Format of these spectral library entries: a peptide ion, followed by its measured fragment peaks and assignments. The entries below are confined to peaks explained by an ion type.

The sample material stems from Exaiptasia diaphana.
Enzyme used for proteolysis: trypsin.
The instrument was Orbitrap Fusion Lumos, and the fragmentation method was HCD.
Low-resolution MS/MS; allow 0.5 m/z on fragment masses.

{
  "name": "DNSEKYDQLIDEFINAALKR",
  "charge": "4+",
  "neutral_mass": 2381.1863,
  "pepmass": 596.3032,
  "mass_to_charge": [120.2,136.1,175.1,230.1,393.3,487.3,558.5,589.1,645.7,672.5,673.5,718.5,785.5,980.4,981.4],
  "intensity": [459,278,269,282,270,301,269,999,685,759,299,255,374,317,224],
  "label": ["imm(F)","imm(Y)","y1","b2","y7²⁺ or y10³⁺","y4","y5","y10²⁺","y11²⁺","y6","y6+i","y18³⁺","y7","b8","b8+i"]
}
ID confidence: secure, 99%